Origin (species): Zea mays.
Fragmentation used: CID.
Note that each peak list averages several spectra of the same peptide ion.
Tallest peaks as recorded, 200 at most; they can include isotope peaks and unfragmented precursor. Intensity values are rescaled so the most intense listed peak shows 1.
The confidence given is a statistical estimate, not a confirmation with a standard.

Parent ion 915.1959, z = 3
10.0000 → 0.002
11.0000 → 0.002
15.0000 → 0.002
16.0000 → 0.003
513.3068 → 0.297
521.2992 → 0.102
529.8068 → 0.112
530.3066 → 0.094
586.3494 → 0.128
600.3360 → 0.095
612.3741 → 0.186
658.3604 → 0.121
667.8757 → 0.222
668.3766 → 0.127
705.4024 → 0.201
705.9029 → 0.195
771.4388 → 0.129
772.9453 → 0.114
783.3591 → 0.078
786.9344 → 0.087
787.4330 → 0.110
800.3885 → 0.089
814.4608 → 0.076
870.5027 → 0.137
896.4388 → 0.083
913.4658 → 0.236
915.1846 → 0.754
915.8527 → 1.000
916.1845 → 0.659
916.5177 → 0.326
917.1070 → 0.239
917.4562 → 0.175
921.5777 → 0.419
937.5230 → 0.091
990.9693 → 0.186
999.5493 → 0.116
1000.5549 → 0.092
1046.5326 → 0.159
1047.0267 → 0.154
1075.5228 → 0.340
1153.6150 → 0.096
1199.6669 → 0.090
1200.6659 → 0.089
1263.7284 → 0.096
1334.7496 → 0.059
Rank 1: ILLVTIHHMIYPITVEVLHQVFK [0.90]
Monoisotopic mass: 2742.5659 Da; Bond coverage: 9 of 22
Labelled peaks: y4+ 521.2992, y5+ 658.3604, y6+ 771.4388, y7+ 870.5027, y8+ 999.5493, y10+ 1199.6669, y10++ 600.3360, y12++ 705.4024, y13++ 786.9344, b9++ 529.8068, b10++ 586.3494, b11+ 1334.7496, b11++ 667.8757, b13++ 772.9453, b16++ 937.5230, b14-H2O++ 814.4608, parent+++ 915.1846, b9++ M+1 530.3066, b11++ M+1 668.3766, y12++ M+1 705.9029, y13++ M+1 787.4330, y8+ M+1 1000.5549, y10+ M+1 1200.6659